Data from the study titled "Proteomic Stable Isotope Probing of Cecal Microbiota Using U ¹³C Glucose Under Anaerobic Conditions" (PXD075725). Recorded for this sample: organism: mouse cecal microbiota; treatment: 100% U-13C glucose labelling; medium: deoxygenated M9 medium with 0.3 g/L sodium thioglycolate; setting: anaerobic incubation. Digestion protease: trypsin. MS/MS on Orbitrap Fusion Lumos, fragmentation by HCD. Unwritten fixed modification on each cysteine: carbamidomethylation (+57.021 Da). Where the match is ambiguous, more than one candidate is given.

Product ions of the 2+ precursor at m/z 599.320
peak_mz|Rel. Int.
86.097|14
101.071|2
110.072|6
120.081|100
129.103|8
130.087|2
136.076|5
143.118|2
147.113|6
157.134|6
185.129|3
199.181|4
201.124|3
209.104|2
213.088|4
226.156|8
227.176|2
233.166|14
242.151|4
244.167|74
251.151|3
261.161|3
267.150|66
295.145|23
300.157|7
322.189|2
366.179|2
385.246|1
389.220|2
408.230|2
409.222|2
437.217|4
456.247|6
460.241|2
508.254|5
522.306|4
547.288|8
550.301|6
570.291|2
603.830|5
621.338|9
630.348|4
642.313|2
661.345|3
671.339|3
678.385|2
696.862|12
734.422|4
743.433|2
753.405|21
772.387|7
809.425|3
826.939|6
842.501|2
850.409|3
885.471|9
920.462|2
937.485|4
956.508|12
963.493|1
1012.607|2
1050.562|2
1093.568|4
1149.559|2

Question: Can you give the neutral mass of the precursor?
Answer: 1196.625 Da; that is (m/z − 1.00728) times 2.

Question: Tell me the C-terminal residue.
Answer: Lysine [K].

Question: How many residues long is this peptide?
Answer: A total of 10 residues.

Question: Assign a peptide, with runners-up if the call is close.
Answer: FIQMFADVVK, probability 0.99

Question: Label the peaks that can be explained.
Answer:
ion	m/z
y1	147.113
y6	678.385
y7	809.425
y8	937.485
y9	1050.562
b2	261.161
b3	389.220
y1-18	129.103
y1-17	130.087
y8-17	920.462
y8-18^2	460.241
a2	233.166
imm(L/I)	86.097
imm(Q)	101.071
imm(F)	120.081
Looks chimeric with: AIGLVIPELSGK (2+), giving b2 185.129, b3 242.151, y6 630.348, y7 743.433, y8 842.501, y10 1012.607